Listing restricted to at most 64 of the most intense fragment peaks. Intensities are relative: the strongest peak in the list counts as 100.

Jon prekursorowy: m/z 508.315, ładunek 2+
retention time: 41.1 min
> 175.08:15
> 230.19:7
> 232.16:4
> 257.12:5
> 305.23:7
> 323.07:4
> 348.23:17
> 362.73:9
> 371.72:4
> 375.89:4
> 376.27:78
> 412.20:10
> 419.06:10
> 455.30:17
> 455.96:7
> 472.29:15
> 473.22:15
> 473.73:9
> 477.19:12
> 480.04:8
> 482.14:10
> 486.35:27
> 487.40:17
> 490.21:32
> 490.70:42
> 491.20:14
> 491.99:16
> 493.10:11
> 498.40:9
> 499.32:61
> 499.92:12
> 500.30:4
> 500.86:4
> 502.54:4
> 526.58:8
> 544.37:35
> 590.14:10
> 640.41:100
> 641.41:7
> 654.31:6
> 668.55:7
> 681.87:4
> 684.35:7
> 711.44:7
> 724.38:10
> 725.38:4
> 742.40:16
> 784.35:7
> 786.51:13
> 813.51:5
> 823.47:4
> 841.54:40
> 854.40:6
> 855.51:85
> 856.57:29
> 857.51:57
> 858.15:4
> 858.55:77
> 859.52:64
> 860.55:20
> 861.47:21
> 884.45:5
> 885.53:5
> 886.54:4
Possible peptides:
* (tmtpro)-APAPTVR - 99%
Modifications: a TMTpro tag on the N-terminus
Explained intensity: 37%
Bonds covered: 6 of 6
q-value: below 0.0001
Measured neutral mass: 1014.615 Da
Residues the ladder does not order: none
Fragment matches:
175.08 → y1
257.12 → y2-NH3
348.23 → a1
376.27 → b1
455.30 → b2-H2O or y4-NH3
472.29 → y4
473.22 → b2
499.32 → p-H2O^2+
544.37 → b3
640.41 → y6
641.41 → b4
724.38 → b5-H2O
725.38 → b5-H2O iso1
742.40 → b5
813.51 → a6
823.47 → b6-H2O
841.54 → b6

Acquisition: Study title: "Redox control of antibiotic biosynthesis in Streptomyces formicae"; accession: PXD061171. Origin (species): Streptomyces formicae. Recorded for this sample: material: whole-cell biomass; medium: SFM agar; time: 5 days growth. Cleavage enzyme: trypsin. The peptide ions were fragmented by CID; the mass spectrometer was Orbitrap Eclipse. Fragment m/z values are accurate only to about 0.5.